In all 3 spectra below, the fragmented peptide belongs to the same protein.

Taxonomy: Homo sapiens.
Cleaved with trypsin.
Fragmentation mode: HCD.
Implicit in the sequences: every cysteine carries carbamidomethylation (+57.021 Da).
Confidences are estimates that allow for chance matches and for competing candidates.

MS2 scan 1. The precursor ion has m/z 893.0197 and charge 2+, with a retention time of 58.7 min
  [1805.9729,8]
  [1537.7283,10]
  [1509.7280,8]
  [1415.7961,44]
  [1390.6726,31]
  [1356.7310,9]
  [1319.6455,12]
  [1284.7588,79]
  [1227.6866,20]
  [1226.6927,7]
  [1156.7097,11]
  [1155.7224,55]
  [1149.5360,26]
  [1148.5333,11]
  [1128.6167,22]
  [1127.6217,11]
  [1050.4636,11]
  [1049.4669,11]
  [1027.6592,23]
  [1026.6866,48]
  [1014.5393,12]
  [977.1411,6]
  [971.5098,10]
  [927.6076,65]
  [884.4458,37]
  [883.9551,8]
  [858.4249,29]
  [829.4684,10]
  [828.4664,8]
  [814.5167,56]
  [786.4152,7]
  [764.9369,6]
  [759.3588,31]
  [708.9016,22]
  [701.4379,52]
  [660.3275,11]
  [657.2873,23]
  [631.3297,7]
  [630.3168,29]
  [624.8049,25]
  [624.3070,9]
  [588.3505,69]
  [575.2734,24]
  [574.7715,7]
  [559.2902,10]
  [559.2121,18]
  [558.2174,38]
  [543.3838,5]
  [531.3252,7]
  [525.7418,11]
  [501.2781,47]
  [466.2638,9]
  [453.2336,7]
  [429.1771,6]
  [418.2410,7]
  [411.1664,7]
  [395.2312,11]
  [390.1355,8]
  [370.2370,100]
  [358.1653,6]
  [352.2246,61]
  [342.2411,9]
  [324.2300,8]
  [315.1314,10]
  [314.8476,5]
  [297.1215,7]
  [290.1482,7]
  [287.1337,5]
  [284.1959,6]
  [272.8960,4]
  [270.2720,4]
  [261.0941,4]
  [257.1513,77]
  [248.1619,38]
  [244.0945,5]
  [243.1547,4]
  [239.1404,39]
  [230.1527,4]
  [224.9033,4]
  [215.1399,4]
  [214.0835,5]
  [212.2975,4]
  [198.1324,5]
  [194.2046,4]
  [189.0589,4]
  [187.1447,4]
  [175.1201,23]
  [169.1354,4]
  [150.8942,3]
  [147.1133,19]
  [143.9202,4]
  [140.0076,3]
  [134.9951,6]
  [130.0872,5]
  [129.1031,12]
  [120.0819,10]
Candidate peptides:
  [Acetyl]-LTLMEEVLLLGLKDR (very high)
Peak annotations: y1 (175.1201); y2 (290.1482); y3 (418.2410); y4 (531.3252); y5 (588.3505); y6 (701.4379); y7 (814.5167); y8 (927.6076); y9 (1026.6866); y10 (1155.7224); y11 (1284.7588); y12 (1415.7961); y13^2+ (764.9369); b2 (257.1513); b3 (370.2370); b4 (501.2781); b5 (630.3168); b6 (759.3588); b7 (858.4249); b8 (971.5098); b2-H2O (239.1404); b3-H2O (352.2246); a3 (342.2411); TL-CO internal (187.1447); TL internal (215.1399); ME internal (261.0941); LLG internal (284.1959); EEV internal (358.1653); MEE internal (390.1355)

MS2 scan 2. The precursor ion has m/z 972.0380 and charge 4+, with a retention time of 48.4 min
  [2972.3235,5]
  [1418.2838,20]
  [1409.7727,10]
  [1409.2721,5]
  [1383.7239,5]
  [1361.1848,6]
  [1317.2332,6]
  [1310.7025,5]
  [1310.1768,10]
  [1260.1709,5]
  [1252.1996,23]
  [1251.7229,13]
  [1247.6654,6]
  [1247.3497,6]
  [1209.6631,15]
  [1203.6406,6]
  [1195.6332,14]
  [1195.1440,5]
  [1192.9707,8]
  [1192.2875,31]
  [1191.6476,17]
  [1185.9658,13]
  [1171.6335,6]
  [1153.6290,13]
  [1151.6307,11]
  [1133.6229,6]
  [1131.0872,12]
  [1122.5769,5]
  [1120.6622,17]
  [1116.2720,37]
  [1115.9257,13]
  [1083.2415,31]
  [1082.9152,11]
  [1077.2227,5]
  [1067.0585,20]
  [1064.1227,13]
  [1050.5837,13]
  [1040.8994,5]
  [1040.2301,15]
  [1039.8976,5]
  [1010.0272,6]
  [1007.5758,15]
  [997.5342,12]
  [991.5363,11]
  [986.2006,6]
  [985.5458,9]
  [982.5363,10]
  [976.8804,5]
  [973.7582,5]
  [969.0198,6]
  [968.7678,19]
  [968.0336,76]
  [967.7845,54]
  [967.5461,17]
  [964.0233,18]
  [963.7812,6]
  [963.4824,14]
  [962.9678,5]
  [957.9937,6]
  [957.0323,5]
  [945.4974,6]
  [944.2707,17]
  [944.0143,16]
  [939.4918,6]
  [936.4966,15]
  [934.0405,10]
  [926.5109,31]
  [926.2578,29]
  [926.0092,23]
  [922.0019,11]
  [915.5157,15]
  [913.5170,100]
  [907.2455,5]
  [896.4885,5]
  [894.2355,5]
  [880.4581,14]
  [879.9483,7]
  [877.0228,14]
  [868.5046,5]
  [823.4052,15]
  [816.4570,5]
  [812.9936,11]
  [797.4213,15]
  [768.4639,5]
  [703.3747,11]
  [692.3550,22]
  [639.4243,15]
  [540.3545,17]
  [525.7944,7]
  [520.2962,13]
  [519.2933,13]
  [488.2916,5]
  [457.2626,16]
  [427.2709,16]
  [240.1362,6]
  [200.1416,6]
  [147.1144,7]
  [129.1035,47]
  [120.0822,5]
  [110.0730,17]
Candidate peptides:
  LAKNLVEKGVLTTEKQNFLLFDMTTHPLTNNNIK (very high)
Peak annotations: y1 (147.1144); y4 (488.2916); y6 (703.3747); y7 (816.4570); y8 (913.5170); y8^2+ (457.2626); y9 (1050.5837); y9^2+ (525.7944); y10 (1151.6307); y12 (1383.7239); y12^2+ (692.3550); y14^2+ (823.4052); y15^2+ (879.9483); y16^2+ (936.4966); y17^2+ (1010.0272); y18^2+ (1067.0585); y19^2+ (1131.0872); y20^2+ (1195.1440); y22^2+ (1310.1768); y27^3+ (1039.8976); y28^3+ (1082.9152); y29^3+ (1115.9257); y30^3+ (1153.6290); y31^3+ (1191.6476); y32^4+ (926.0092); b4 (427.2709); b5 (540.3545); b6 (639.4243); b7 (768.4639); b15^2+ (812.9936); b16^2+ (877.0228); b17^2+ (934.0405); b18^2+ (1007.5758); b19^2+ (1064.1227); b20^2+ (1120.6622); b22^2+ (1251.7229); b23^2+ (1317.2332); b25^2+ (1418.2838); b26^3+ (991.5363); y1-H2O (129.1035); y8-NH3 (896.4885); y10-H2O (1133.6229); y19-NH3^2+ (1122.5769); b16-NH3^2+ (868.5046); b25-H2O^2+ (1409.2721); b25-NH3^2+ (1409.7727); prec-H2O^4+ (967.5461); prec-NH3^4+ (967.7845); AK internal (200.1416); imm(H) (110.0730); imm(F) (120.0822); y32^4+ iso1 (926.2578); y32^4+ iso2 (926.5109); prec-NH3^4+ iso1 (968.0336); y27^3+ iso1 (1040.2301); y28^3+ iso1 (1083.2415)

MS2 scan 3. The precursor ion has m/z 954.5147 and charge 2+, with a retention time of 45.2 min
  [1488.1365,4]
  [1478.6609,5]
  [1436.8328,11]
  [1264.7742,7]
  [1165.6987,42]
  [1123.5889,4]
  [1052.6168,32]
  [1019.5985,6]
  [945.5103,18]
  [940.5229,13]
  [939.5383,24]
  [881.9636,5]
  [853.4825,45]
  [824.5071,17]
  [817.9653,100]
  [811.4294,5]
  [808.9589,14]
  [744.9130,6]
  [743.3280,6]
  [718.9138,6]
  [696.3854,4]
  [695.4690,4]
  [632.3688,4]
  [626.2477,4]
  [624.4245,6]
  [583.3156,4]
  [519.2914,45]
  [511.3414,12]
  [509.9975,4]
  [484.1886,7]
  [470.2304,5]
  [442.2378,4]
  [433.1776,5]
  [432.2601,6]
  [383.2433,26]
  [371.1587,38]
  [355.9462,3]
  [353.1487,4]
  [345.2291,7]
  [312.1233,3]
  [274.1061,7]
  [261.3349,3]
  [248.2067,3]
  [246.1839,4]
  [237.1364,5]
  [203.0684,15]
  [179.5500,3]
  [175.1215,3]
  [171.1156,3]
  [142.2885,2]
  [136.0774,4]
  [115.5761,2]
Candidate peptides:
  SDAPTGDVLLDEALKHVK (very high)
Peak annotations: y2 (246.1839); y3 (383.2433); y4 (511.3414); y5 (624.4245); y6 (695.4690); y7 (824.5071); y8 (939.5383); y9 (1052.6168); y10 (1165.6987); y11 (1264.7742); y13 (1436.8328); y13^2+ (718.9138); y15^2+ (817.9653); y16^2+ (853.4825); b2 (203.0684); b3 (274.1061); b4 (371.1587); b8 (743.3280); y15-H2O^2+ (808.9589); b4-H2O (353.1487); b7-H2O (626.2477); prec-H2O^2+ (945.5103); HV internal (237.1364); PTGDV internal (470.2304); PTGDVL internal (583.3156)

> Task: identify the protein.
Golgi phosphoprotein 3 (GOLPH3, Q9H4A6).

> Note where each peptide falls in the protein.
LTLMEEVLLLGLKDR (60-74), SDAPTGDVLLDEALKHVK (124-141), LAKNLVEKGVLTTEKQNFLLFDMTTHPLTNNNIK (177-210).

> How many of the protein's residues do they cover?
The protein has 298 residues and they cover 67 of them (22%).